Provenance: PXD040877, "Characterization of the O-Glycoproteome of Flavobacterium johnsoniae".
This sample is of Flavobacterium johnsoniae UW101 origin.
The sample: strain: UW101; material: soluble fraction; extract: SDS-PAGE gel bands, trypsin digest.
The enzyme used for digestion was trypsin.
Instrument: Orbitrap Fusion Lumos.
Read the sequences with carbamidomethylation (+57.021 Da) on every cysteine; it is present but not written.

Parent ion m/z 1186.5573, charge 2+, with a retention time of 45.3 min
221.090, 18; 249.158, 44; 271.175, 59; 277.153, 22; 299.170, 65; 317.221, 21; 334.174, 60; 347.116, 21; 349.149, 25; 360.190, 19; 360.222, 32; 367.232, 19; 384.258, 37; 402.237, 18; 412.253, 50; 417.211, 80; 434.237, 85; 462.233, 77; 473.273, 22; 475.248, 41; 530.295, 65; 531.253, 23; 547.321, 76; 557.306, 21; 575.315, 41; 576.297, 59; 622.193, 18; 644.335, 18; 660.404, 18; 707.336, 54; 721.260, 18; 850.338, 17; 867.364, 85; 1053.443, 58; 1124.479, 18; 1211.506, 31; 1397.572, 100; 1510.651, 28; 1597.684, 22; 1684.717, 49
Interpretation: IYGAGLLSSIGESAWCMTDNVK - 0.99
Intensity explained: 70%
Bond coverage: 16 of 21
From protein: Aromatic amino acid hydroxylase (Fjoh_1902, A5FIM7)
Protein's organism: Flavobacterium johnsoniae
Precursor neutral mass: 2371.100 Da
Residues the ladder does not order: I1-Y2, A4-G5, G11-E12, N20-K22
Peak assignments: {"internal YG": 221.090, "a2": 249.158, "b2": 277.153, "internal GAGL": 299.170, "b3": 334.174, "internal WC": 347.116, "internal YGAG": 349.149, "y3": 360.222, "a5": 434.237, "b5": 462.233, "y4": 475.248, "a6": 547.321, "b6-H2O": 557.306, "b6": 575.315, "y5": 576.297, "y6": 707.336, "y7-NH3": 850.338, "y7": 867.364, "y8": 1053.443, "y9": 1124.479, "y10": 1211.506, "y12": 1397.572, "y13": 1510.651, "y14": 1597.684, "y15": 1684.717}